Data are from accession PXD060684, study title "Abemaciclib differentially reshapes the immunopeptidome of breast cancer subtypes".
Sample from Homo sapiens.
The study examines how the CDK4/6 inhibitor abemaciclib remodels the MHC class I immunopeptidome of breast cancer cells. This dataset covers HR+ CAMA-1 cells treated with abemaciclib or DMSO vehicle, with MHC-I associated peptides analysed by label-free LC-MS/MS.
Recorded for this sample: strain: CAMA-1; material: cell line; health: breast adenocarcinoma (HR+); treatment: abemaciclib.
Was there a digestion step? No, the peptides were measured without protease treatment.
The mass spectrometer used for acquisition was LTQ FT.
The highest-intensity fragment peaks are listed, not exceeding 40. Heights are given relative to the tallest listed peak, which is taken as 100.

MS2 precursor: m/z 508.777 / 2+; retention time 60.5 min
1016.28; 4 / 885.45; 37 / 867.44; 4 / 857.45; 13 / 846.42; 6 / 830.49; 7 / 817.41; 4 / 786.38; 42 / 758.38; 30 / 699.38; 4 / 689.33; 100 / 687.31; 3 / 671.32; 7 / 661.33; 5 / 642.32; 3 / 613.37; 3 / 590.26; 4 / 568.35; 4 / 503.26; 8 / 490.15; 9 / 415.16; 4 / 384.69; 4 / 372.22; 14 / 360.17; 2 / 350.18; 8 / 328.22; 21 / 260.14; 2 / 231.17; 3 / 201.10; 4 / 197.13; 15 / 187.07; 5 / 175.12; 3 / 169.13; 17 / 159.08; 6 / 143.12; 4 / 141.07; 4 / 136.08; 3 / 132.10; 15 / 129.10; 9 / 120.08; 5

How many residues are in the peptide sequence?
Residues: 10.

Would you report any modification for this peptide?
The answer is no.

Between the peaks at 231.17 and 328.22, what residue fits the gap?
Between the peaks lies a gap of 97.05, matching proline (P), for which the residue mass is 97.05.

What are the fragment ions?
y1 +L at 132.10 | y2 +V at 231.17 | y3 +P at 328.22 | b2 +GE at 187.07 | b6 at 590.26 | b7 +V at 689.33 | b8 +P at 786.38 | b9 +V at 885.45 | b7-H2O at 671.32 | b8-H2O++ at 384.69 | b9-H2O at 867.44 | a2 at 159.08 | a7 at 661.33 | a8 at 758.38 | a9 at 857.45 | int VP-CO at 169.13 | int VP at 197.13 | int MK at 260.14 | int KSGV at 372.22

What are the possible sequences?
GEMKSGVPVL
Reliability: 99%
Also possible: none

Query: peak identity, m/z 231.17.
mz=231.17; ion=y2; description=the last 2 residues (VL), charge 1+

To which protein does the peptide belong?
Programmed cell death protein 4 (PDCD4, Q53EL6), residues 194 to 203.